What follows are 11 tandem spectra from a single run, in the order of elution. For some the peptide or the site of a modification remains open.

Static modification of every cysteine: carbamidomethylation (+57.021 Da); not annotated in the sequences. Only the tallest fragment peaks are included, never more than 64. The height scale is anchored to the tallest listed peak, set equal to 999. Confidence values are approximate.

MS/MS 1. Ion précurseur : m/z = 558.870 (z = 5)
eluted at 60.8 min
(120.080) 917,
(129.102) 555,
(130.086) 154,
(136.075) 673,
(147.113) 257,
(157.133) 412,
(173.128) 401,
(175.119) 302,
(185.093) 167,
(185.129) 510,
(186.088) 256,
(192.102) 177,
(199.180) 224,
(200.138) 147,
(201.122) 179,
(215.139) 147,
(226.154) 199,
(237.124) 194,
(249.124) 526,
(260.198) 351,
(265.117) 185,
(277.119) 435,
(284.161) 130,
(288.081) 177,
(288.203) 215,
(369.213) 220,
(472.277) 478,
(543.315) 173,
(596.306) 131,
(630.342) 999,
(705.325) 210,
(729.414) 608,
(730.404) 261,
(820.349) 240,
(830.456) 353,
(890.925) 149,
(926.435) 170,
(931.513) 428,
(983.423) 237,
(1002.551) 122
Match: FEYTVANLAGGPKPHSHYDTEYHR selected as M+1
Reliability: fairly high
Source protein: Lysophosphatidic acid phosphatase type 6 (Acp6, F6Q1U6); Measured neutral mass: 2789.314 Da (M+1 peak)
Annotated peaks: 120.080: imm(F), 136.075: imm(Y), 175.119: y1, 186.088: int. AGG, 249.124: a2, 277.119: b2, 705.325: y5, 820.349: y6, 890.925: y15(2+), 926.435: y16(2+), 983.423: y7

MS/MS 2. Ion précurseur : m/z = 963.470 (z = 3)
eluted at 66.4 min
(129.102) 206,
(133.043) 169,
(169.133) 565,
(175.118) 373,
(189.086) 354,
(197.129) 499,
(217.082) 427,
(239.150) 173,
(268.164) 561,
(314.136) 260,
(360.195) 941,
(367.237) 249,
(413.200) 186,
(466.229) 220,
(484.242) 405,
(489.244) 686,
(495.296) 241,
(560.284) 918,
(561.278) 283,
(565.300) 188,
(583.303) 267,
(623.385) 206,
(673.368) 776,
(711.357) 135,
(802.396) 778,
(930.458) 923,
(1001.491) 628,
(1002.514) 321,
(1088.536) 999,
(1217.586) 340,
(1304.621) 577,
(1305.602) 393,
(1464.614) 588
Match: SEPVAVQKPTVTSVCSESAQELAEGQR selected as M+1
Reliability: fairly high
Measured neutral mass: 2887.388 Da (M+1 peak)
Annotated peaks: 133.043: imm(C(cam)), 169.133: int. PV-CO, 175.118: y1, 189.086: a2, 197.129: int. PV, 217.082: b2, 268.164: int. PVA, 314.136: b3, 360.195: y3, 413.200: b4, 466.229: b5-H2O, 484.242: b5, 489.244: y4, 560.284: y5, 565.300: b6-H2O, 583.303: b6, 623.385: int. PVAVQK, 673.368: y6, 711.357: b7, 802.396: y7, 930.458: y8, 1001.491: y9, 1088.536: y10, 1217.586: y11, 1304.621: y12, 1464.614: y13

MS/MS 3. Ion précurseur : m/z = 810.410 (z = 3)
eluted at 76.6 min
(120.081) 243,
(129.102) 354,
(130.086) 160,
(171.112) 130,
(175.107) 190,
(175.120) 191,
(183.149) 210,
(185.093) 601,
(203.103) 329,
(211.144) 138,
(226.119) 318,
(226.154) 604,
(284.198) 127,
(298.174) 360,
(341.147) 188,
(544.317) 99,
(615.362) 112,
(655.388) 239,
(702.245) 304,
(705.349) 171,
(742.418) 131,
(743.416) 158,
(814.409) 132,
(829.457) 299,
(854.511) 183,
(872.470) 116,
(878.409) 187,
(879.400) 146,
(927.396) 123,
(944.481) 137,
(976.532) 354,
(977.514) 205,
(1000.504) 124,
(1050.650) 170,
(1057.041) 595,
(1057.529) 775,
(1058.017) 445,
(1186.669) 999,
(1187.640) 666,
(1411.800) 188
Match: TTLPQDCSNPKPIFSSPINGVR selected as M+1
Reliability: medium
Runners-up: TTLPQ[Deamidated]DCSNPKPIFSSPINGVR (very low)
Source protein: Beta-galactosidase (Glb1, A6I3N5); Measured neutral mass: 2428.208 Da (M+1 peak)
Annotated peaks, taking the likeliest candidate: 120.081: imm(F), 175.107: a2, 175.120: y1, 183.149: int. LP-CO, 185.093: b2-H2O, 203.103: b2, 211.144: int. LP, 226.119: int. PQ, 298.174: b3-H2O, 341.147: int. PQD, 655.388: y6, 742.418: y7, 743.416: y7 isotope, 829.457: y8, 878.409: b16-H2O(2+), 944.481: y17(2+), 976.532: y9, 1057.041: y19(2+), 1186.669: y11, 1411.800: y13

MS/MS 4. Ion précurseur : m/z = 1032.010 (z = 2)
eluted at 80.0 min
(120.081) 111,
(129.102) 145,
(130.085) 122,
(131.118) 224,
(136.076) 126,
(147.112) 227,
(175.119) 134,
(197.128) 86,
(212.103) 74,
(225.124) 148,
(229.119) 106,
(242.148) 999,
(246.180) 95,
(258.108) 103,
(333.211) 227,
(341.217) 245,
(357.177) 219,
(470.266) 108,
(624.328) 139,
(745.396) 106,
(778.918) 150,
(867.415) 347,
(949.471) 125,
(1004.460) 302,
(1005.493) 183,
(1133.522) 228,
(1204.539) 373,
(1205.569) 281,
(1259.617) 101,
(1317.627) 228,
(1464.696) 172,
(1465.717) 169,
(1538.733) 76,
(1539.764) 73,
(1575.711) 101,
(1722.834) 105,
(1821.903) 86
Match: LQVEQFLAEHGGEYQSVK selected as M+1
Reliability: high
Source protein: Procollagen-lysine,2-oxoglutarate 5-dioxygenase 1 (Plod1, Q63321); Measured neutral mass: 2062.005 Da (M+1 peak)
Annotated peaks: 120.081: imm(F), 129.102: y1-H2O, 130.085: y1-NH3, 136.076: imm(Y), 147.112: y1, 225.124: b2-NH3, 242.148: b2, 246.180: y2, 258.108: int. EQ, 333.211: y3, 341.217: b3, 357.177: int. QVE, 470.266: b4, 624.328: y5, 745.396: b6, 867.415: y8, 949.471: b17-H2O(2+), 1004.460: y9, 1133.522: y10, 1204.539: y11, 1317.627: y12, 1464.696: y13, 1575.711: y14-NH3

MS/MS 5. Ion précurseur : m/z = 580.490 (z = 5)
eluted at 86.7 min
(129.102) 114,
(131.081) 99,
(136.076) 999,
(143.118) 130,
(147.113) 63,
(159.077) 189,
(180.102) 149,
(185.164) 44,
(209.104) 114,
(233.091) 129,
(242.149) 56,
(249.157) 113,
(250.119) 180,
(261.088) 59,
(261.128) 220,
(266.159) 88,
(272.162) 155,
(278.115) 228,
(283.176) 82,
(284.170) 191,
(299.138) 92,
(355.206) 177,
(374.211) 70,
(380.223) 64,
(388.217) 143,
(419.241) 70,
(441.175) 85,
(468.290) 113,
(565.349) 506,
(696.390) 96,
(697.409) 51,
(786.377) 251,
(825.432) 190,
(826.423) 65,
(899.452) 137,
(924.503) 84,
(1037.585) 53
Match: TGLYNYYDDEKEKLQLVEMPLAHK selected as M+1
Reliability: low
Runners-up: TGLYN[Deamidated]YYDDEKEKLQLVEMPLAHK (very low); TGLYNYYDDEKEKLQ[Deamidated]LVEMPLAHK (very low)
Source protein: Serpin H1 (Serpinh1, P29457); Measured neutral mass: 2897.414 Da (M+1 peak)
Annotated peaks, taking the likeliest candidate: 129.102: y1-H2O, 131.081: a2, 136.076: imm(Y), 147.113: y1, 159.077: b2, 209.104: int. AH, 242.149: int. LQ, 250.119: int. YN-CO, 272.162: b3, 278.115: int. YN, 283.176: y5(2+), 284.170: y2, 355.206: y3, 419.241: int. PLAH, 468.290: y4, 565.349: y5, 696.390: y6, 825.432: y7, 924.503: y8, 1037.585: y9

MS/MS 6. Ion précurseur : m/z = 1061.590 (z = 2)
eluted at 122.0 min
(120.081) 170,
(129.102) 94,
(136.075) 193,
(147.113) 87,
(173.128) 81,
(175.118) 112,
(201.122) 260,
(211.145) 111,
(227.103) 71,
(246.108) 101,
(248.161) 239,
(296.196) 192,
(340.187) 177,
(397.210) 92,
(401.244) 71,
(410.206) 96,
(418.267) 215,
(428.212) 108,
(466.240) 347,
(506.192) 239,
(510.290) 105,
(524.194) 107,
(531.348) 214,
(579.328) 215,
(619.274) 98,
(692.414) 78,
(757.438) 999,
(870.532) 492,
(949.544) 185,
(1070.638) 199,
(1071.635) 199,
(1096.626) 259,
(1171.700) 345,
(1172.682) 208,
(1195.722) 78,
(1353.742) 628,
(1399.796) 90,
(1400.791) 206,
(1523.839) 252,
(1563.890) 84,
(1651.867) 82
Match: VGVAGSGAGIGTVFGSLIIGYAR
Reliability: fairly high
Measured neutral mass: 2121.165 Da
Annotated peaks: 120.081: imm(F), 129.102: a2, 136.075: imm(Y), 175.118: y1, 466.240: y4, 579.328: y5, 692.414: y6, 949.544: y9, 1096.626: y10, 1353.742: y13, 1523.839: y15

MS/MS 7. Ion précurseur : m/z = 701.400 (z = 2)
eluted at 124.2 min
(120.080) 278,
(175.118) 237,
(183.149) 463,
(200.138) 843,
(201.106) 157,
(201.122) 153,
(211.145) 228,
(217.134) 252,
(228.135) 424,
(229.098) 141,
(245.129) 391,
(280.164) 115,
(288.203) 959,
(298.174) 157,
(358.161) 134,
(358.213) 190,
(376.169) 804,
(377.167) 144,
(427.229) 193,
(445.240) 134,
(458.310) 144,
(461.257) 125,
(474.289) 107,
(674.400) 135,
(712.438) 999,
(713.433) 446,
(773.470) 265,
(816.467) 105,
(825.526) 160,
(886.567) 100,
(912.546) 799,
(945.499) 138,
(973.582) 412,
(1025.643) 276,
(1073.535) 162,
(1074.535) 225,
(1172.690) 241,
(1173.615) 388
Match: MPFISIPVLDIR selected as M+1
Reliability: high
Measured neutral mass: 1400.785 Da (M+1 peak)
Annotated peaks: 120.080: imm(F), 175.118: y1, 183.149: int. IP-CO, 201.106: a2, 201.122: int. IS, 211.145: int. IP, 217.134: int. PF-CO, 229.098: b2, 245.129: int. PF, 280.164: int. SIP-H2O, 288.203: y2, 298.174: int. SIP, 358.161: b3-H2O, 358.213: int. PFI, 376.169: b3, 712.438: y6, 825.526: y7, 912.546: y8, 1025.643: y9, 1172.690: y10

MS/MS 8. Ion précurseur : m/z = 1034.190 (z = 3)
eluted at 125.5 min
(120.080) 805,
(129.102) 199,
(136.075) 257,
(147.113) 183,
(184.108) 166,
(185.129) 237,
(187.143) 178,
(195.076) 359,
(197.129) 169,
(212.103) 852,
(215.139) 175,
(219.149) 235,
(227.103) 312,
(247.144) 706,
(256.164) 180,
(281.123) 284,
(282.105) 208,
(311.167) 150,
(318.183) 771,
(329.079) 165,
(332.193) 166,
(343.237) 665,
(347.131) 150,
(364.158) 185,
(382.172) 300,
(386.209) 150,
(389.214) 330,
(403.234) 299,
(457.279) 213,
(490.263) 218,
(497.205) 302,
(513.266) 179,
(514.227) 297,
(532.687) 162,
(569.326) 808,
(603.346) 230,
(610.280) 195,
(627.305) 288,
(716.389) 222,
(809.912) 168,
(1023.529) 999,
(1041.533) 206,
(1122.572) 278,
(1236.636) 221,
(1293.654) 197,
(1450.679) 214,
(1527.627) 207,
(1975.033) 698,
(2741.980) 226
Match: NPSTNLGPTLEPEEVVEHLMHGILTNQK selected as M+3
Reliability: fairly high
Source protein: Estradiol 17-beta-dehydrogenase 11 (Hsd17b11, Q6AYS8); Measured neutral mass: 3099.548 Da (M+3 peak)
Annotated peaks: 129.102: y1-H2O, 147.113: y1, 184.108: a2, 195.076: b2-NH3, 212.103: b2, 281.123: b3-H2O, 282.105: b3-NH3, 382.172: b4-H2O, 389.214: y3, 490.263: y4, 497.205: b5-NH3, 513.266: int. PSTNL, 514.227: b5, 603.346: y5, 610.280: b6-NH3, 627.305: b6, 1023.529: y9-H2O

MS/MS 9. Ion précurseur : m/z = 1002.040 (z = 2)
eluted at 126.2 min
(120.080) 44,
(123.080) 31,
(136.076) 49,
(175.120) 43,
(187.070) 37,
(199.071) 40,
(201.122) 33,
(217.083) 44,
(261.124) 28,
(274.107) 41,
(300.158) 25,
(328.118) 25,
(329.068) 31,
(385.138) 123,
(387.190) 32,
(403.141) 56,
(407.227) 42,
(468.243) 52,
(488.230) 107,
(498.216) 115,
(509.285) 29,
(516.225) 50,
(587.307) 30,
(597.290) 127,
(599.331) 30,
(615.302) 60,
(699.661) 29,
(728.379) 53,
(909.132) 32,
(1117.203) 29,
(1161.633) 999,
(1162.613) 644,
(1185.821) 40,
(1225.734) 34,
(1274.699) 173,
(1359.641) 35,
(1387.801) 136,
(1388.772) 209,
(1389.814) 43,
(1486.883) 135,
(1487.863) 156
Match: ESEGIVLIPLSEVFQVSR selected as M+1
Reliability: fairly high
Measured neutral mass: 2002.065 Da (M+1 peak)
Annotated peaks: 120.080: imm(F), 175.120: y1, 199.071: b2-H2O, 201.122: int. LS, 217.083: b2, 274.107: int. SEG, 300.158: int. EGI, 328.118: b3-H2O, 385.138: b4-H2O, 387.190: int. SEGI, 403.141: b4, 498.216: b5-H2O, 516.225: b5, 587.307: a6, 597.290: b6-H2O, 615.302: b6, 728.379: b7, 1161.633: y10, 1274.699: y11, 1387.801: y12, 1486.883: y13

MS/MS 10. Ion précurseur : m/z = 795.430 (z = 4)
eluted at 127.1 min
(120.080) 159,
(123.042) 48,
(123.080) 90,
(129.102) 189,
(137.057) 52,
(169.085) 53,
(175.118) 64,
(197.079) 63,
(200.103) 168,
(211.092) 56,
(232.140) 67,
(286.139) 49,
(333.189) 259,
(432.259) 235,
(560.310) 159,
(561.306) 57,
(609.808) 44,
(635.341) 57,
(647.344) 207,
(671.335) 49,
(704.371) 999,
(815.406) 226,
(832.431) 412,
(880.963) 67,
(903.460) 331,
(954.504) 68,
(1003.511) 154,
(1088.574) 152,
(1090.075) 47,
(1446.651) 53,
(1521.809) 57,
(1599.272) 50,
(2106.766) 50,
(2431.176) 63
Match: IDLGVHVDGFIANVAHTFVIGVAQGSQVTGR selected as M+1
Reliability: fairly high
Source protein: Proliferation-associated protein 2G4 (Pa2g4, Q6AYD3); Measured neutral mass: 3177.691 Da (M+1 peak)
Annotated peaks: 120.080: imm(F), 175.118: y1, 200.103: int. AQ, 232.140: y2, 286.139: int. DLG, 333.189: y3, 432.259: y4, 560.310: y5, 635.341: b6, 647.344: y6, 704.371: y7, 815.406: y8-NH3, 832.431: y8, 903.460: y9, 1003.511: b19(2+), 1088.574: b21(2+), 1521.809: b15

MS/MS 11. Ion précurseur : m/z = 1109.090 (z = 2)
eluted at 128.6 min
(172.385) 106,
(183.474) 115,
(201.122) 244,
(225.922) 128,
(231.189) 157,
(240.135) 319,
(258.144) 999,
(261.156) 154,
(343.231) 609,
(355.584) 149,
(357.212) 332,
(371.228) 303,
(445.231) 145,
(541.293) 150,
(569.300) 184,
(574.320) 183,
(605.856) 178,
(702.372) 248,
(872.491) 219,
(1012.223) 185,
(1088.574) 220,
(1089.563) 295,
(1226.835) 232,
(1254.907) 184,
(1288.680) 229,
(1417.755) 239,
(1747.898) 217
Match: ISGLVTEVESLTDAVQALENK selected as M+1
Reliability: fairly high
Measured neutral mass: 2216.165 Da (M+1 peak)
Annotated peaks: 201.122: b2, 240.135: b3-H2O, 258.144: b3, 261.156: y2, 357.212: int. SGLV, 371.228: b4, 574.320: y5, 702.372: y6, 872.491: y8, 1088.574: y10, 1288.680: y12

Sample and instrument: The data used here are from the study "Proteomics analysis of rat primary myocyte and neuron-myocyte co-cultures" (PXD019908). The sample comes from Rattus norvegicus. Proteolytic enzyme: trypsin. Measured on Q Exactive.